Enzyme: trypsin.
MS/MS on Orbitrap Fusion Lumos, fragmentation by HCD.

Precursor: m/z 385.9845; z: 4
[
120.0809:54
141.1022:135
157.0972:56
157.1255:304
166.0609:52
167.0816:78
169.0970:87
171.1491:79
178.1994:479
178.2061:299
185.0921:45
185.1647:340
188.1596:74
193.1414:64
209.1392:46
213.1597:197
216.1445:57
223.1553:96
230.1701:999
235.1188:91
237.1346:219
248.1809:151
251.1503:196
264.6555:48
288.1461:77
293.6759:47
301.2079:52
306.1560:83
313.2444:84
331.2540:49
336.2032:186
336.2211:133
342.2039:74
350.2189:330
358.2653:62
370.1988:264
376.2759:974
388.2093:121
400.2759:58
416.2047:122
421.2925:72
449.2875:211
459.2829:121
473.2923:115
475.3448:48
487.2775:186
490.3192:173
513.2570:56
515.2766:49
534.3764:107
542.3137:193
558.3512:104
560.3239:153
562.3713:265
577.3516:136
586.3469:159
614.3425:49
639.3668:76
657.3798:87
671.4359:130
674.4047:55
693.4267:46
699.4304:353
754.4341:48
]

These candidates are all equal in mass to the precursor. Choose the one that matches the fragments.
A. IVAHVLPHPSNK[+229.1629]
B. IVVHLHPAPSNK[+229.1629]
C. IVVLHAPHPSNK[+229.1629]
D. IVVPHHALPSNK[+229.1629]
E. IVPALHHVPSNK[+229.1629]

B, namely IVVHLHPAPSNK[+229.1629]. For the b and y ions, the match counts are 5 for A, 9 for B, 6 for C, 7 for D and 5 for E.

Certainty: high
Fragment annotation:
376.2759: y1
490.3192: y2
577.3516: y3
674.4047: y4
213.1597: b2
449.2875: b4
562.3713: b5
699.4304: b6
350.2189: b6^2
358.2653: y1-H2O
473.2923: y2-NH3
560.3239: y3-NH3
657.3798: y4-NH3
216.1445: b4-H2O^2
185.1647: a2
421.2925: a4
534.3764: a5
671.4359: a6
306.1560: int(HPA)
336.2032: int(VVH)
388.2093: int(HLH)
487.2775: int(VHLH)
230.1701: intact tag